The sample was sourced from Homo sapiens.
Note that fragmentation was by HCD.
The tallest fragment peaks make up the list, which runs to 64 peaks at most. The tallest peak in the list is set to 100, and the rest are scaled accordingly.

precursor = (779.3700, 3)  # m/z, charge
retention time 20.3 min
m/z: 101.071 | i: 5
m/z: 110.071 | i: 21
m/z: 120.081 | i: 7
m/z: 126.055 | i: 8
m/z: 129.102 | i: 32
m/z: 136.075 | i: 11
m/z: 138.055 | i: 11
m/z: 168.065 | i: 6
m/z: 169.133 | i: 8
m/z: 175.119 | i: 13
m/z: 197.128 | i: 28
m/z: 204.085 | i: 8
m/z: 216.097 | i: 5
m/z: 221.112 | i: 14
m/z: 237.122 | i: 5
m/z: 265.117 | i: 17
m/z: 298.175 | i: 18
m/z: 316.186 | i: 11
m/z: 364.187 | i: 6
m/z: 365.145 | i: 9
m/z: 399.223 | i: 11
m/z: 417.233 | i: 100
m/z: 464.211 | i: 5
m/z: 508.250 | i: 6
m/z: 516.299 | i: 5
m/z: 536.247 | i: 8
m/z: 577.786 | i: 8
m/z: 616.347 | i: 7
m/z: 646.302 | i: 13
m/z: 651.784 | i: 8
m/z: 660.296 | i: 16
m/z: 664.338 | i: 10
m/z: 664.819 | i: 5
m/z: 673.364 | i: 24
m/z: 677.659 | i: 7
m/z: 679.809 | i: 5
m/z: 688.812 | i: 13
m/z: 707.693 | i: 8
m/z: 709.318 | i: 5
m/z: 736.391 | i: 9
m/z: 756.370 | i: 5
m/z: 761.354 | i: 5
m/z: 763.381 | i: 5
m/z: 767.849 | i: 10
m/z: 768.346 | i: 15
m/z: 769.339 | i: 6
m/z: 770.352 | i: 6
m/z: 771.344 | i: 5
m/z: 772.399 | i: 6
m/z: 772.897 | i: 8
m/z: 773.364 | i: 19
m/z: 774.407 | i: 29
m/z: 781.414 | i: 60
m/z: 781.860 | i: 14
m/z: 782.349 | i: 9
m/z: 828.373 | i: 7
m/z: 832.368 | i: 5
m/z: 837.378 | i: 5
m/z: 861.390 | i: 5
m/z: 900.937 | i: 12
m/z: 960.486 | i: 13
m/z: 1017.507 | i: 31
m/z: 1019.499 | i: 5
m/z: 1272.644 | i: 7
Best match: (pyro)-QVSTHKQSESSHGWTGPSTGVR
How sure: 90%
Modifications: cyclisation to pyroglutamate on the N-terminus; Molecular formula: C98H150N32O35; Explained intensity: 35%; Bond coverage: 10 of 21; Species: Homo sapiens; Observed mass: 2335.088 Da; Order taken from the database: Q1-H5, Q7-E9, P17-V21
Peaks accounted for: 1017.51 y10; 774.41 y8; 673.36 y7; 110.07 immonium H; 773.36 precursor-H2O(3+); 660.30 b12(2+); 781.86 b14(2+); 960.49 y9; 175.12 y1; 688.81 b13(2+); 900.94 y17(2+); 664.34 b6; 536.25 b5; 577.79 y11(2+); 651.78 b12-NH3(2+); 616.35 y6; 828.37 y16-NH3(2+); 508.25 a5; 101.07 immonium Q; 664.82 y13(2+); 832.37 b15(2+); 679.81 b13-H2O(2+)